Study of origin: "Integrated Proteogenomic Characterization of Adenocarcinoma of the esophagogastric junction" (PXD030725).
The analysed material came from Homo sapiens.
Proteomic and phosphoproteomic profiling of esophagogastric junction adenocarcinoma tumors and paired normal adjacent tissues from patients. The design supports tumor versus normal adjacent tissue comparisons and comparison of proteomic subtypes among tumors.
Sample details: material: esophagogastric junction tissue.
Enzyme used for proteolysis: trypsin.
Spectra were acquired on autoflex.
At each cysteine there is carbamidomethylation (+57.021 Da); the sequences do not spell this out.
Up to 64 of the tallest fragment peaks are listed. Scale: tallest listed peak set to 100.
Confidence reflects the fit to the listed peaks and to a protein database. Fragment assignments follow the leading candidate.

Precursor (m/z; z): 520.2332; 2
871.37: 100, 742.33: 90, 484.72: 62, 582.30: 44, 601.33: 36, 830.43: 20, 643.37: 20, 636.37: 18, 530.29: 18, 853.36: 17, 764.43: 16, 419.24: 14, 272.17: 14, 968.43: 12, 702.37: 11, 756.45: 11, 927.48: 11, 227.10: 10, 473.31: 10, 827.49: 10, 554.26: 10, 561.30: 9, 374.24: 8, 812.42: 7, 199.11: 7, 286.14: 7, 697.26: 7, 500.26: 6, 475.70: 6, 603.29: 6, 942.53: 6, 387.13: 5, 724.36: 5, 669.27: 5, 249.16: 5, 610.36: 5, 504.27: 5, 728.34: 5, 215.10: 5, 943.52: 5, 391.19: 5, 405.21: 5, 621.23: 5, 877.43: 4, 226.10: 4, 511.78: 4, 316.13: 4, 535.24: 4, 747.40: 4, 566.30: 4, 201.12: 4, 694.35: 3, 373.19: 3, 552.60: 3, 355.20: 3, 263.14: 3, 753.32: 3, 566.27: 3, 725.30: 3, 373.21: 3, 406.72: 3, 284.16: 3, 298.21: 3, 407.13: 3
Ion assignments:
y2	272.17
y3	419.24
y4	582.30
y5	742.33
y6	871.37
y7	968.43
y7++	484.72
b5	621.23
y5-NH3	725.30
y6-H2O	853.36
internal-PE-CO	199.11
internal-PE	227.10
internal-PEC	387.13
internal-PECYF	697.26
ID: APECYFPR [high]
Modifications: only the fixed ones; Molecular formula: C47H66N12O13S; Cleavages seen: 6 of 7; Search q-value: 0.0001; Protein match: Sucrase-isomaltase, intestinal (SI, P14410); Order not fixed by the main ion series: P7-R8